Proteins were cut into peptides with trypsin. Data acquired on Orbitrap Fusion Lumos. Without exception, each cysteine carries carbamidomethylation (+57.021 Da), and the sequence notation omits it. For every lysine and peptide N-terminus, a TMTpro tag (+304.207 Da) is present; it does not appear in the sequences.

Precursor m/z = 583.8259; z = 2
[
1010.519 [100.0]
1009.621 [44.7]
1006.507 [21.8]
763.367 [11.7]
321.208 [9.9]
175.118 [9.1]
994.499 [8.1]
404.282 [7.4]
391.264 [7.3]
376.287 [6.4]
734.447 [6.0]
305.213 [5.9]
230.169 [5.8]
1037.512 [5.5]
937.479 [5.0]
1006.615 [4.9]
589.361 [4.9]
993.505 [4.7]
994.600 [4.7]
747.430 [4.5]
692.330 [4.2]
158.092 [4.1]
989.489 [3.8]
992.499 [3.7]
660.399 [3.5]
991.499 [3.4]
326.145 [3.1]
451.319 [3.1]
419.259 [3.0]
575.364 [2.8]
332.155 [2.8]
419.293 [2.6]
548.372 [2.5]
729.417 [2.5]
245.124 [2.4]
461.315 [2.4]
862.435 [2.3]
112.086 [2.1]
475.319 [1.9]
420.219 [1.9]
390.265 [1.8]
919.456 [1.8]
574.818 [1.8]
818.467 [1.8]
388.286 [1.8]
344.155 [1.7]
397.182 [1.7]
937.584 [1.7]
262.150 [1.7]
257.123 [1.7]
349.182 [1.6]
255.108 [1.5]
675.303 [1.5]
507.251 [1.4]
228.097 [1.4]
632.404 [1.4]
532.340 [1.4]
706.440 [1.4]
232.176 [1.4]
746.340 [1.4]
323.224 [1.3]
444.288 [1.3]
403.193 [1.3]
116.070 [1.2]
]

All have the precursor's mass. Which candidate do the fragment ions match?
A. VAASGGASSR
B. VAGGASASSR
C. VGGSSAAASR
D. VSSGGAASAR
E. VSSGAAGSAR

The answer is VAGGASASSR, option B. Matched b and y fragment ions: 10 for A, 14 for B, 4 for C, 3 for D and 3 for E.

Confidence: secure
Peak annotations:
m/z 763.367: y9
m/z 175.118: y1
m/z 404.282: b1
m/z 376.287: a1
m/z 305.213: whole tag
m/z 589.361: b4
m/z 747.430: b6
m/z 692.330: y8
m/z 158.092: y1-NH3
m/z 660.399: b5
m/z 332.155: y3-NH3
m/z 729.417: b6-H2O
m/z 245.124: y2-NH3
m/z 112.086: immonium R-NH3
m/z 475.319: b2
m/z 420.219: y4
m/z 574.818: parent-H2O++
m/z 818.467: b7
m/z 262.150: y2
m/z 257.123: int. AGGA
m/z 349.182: y3
m/z 675.303: y8-NH3
m/z 507.251: y5
m/z 632.404: a5
m/z 532.340: b3
m/z 746.340: y9-NH3
m/z 403.193: y4-NH3